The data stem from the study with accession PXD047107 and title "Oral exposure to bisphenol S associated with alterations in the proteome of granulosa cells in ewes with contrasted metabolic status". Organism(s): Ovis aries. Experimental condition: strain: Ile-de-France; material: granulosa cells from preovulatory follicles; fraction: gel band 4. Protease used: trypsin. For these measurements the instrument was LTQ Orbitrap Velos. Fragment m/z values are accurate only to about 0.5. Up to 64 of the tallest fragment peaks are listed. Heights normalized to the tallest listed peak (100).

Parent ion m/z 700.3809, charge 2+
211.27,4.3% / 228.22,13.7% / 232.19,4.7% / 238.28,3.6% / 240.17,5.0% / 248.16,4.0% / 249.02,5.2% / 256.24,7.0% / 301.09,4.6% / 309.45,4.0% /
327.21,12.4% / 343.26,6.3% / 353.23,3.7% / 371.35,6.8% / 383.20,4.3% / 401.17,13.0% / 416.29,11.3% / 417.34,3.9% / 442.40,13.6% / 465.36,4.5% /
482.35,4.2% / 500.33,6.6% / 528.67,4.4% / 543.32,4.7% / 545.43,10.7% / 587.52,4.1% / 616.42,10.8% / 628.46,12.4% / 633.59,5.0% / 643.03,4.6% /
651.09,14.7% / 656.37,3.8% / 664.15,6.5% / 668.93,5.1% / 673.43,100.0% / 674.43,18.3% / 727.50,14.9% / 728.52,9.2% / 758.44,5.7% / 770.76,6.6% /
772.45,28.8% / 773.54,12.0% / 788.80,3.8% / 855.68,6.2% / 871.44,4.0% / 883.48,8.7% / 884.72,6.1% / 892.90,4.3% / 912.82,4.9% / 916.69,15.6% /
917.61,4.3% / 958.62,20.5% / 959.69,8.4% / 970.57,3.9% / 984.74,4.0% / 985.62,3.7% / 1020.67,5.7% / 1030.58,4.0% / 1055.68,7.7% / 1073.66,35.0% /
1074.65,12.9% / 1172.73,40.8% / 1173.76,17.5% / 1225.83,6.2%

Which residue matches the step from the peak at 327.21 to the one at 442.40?
A difference of 115.19 is observed; it matches aspartate (D), residue mass 115.03.

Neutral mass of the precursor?
1398.747 Da, found by subtracting 1.00728 from the m/z and multiplying the difference by 2.

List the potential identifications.
1) VKVDE(cam)VGAEALGR | 85%
2) VKVD(cam)EVGAEALGR | 5%

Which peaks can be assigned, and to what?
211.27,b2-NH3+
228.22,b2+
232.19,y2+
327.21,b3+
416.29,y4+
417.34,y4+ isotope
442.40,b4+
545.43,y5+
616.42,y6+
628.46,b5+
651.09,y12++
656.37,y7-NH3+
673.43,y7+
674.43,y7+ isotope
727.50,b6+
728.52,b6+ isotope
772.45,y8+
773.54,y8+ isotope
855.68,b8+
958.62,y9+
959.69,y9+ isotope
984.74,b9+
1073.66,y10+
1074.65,y10+ isotope
1172.73,y11+
1173.76,y11+ isotope
1225.83,b12+